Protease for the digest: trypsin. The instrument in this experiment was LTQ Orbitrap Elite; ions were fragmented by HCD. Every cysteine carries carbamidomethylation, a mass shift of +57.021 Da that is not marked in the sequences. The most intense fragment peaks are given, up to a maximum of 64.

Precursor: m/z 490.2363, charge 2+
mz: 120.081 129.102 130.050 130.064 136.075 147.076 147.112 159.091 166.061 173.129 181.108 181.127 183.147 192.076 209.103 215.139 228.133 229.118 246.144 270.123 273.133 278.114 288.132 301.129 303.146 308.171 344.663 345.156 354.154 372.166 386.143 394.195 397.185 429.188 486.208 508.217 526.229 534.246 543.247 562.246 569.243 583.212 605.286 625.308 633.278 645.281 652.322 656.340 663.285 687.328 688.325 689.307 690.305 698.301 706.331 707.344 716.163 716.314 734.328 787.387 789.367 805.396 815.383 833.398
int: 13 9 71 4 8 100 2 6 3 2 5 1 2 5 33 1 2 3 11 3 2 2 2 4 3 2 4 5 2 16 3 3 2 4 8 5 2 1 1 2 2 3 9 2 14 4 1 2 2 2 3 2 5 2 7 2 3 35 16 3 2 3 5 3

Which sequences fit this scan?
{"AHYGGFTVQ": "confident"}

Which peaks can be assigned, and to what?
147.076 is y1, 246.144 is y2, 209.103 is b2, 372.166 is b3, 429.188 is b4, 486.208 is b5, 633.278 is b6, 734.328 is b7, 833.398 is b8, 130.050 is y1-NH3, 228.133 is y2-H2O, 229.118 is y2-NH3, 354.154 is b3-H2O, 716.314 is b7-H2O, 815.383 is b8-H2O, 181.108 is a2, 605.286 is a6, 706.331 is a7, 805.396 is a8, 273.133 is int. HY-CO, 278.114 is int. YGG, 301.129 is int. HY, 120.081 is Imm-F, 136.075 is Imm-Y

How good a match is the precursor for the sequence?
By calculation the m/z is 490.2352, which means an error of +2.2 ppm.

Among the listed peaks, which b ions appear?
b2, b3, b4, b5, b6, b7 and b8.